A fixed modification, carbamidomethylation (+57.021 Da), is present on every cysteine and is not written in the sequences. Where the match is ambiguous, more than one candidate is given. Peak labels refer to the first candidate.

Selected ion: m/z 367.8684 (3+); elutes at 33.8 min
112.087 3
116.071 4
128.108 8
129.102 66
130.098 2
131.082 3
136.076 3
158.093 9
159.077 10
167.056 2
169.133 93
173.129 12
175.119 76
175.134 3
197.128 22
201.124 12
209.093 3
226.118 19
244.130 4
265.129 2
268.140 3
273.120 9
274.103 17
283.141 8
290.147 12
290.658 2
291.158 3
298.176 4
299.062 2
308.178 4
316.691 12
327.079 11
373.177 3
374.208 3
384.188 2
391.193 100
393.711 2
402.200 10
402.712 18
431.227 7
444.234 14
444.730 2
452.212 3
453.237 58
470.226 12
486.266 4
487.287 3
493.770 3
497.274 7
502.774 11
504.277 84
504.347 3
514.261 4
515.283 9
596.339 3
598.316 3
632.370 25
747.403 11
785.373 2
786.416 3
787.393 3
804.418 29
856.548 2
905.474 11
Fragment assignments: 175.119 -> y1+ | 290.147 -> y2+ | 391.193 -> y3+ | 504.277 -> y4+ | 632.370 -> y5+ | 316.691 -> y5++ | 747.403 -> y6+ | 374.208 -> y6++ | 804.418 -> y7+ | 402.712 -> y7++ | 905.474 -> y8+ | 453.237 -> y8++ | 502.774 -> y9++ | 197.128 -> b2+ | 298.176 -> b3+ | 470.226 -> b5+ | 598.316 -> b6+ | 158.093 -> y1-NH3+ | 273.120 -> y2-NH3+ | 373.177 -> y3-H2O+ | 486.266 -> y4-H2O+ | 244.130 -> y4-NH3++ | 308.178 -> y5-NH3++ | 786.416 -> y7-H2O+ | 787.393 -> y7-NH3+ | 393.711 -> y7-H2O++ | 444.234 -> y8-H2O++ | 444.730 -> y8-NH3++ | 493.770 -> y9-H2O++ | 452.212 -> b5-H2O+ | 290.658 -> b6-H2O++ | 169.133 -> a2+ | 131.082 -> int. TG-CO | 159.077 -> int. TG | 173.129 -> int. VT-CO | 201.124 -> int. VT | 274.103 -> int. TGD | 402.200 -> int. TGDK | 112.087 -> imm. R-NH3
Interpretation: PVTGDKLTDR, 0.99
Theoretical neutral mass: 1100.5826 Da
Explained intensity: 80%
Backbone bonds with an ion: 9 of 9
Protein: Nitric oxide synthase-interacting protein (NOSIP, Q9Y314)
Organism: Homo sapiens
Stretches of unproven order: none

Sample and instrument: The sample comes from Homo sapiens. Fragmented using HCD.